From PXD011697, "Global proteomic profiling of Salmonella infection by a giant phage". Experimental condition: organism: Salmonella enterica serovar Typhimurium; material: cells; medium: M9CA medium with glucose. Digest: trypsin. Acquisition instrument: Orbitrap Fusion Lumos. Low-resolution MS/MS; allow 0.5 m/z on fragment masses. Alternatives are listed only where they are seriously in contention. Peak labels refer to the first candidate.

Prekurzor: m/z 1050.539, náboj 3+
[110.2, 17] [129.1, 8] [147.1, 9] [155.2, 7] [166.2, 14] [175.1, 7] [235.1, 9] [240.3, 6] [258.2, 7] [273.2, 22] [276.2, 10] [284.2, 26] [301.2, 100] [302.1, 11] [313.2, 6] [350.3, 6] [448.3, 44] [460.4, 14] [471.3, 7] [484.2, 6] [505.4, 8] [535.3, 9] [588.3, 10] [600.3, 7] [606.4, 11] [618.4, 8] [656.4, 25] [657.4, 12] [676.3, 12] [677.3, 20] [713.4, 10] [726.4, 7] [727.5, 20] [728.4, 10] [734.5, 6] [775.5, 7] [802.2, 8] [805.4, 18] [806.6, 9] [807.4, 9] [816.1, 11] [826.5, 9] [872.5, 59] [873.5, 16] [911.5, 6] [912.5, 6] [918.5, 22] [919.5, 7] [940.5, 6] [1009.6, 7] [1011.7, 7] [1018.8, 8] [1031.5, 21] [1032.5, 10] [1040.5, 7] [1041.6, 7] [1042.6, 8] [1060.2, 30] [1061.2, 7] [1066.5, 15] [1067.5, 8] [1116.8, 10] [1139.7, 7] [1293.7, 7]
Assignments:
ion	m/z
y1	147.1
y2	276.2
y4	460.4
y6	676.3
y7	775.5
y8	872.5
y9	1009.6
y9++	505.4
y10	1066.5
y12	1293.7
y18++	1011.7
y19++	1060.2
y20++	1116.8
b2	301.2
b3	448.3
b4	535.3
b5	606.4
b6	677.3
b7	805.4
b8	918.5
b9	1031.5
b13++	734.5
b14++	816.1
b18++	1042.6
b20++	1139.7
y1-H2O	129.1
y2-H2O	258.2
b5-H2O	588.3
a2	273.2
H immonium	110.2
y8 isotope	873.5
b8 isotope	919.5
b9 isotope	1032.5
y10 isotope	1067.5
Top hit: YHFSAAQILPHDSYLINLGHPVSEALEK - firm, 99%
Mods: none | Calculated mass: 3148.5982 Da | Cleavages seen: 20 of 27 | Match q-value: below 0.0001 | Residues whose order the peaks leave open: Y1-H2, H11-S13, N17-L18, S23-E24, A25-L26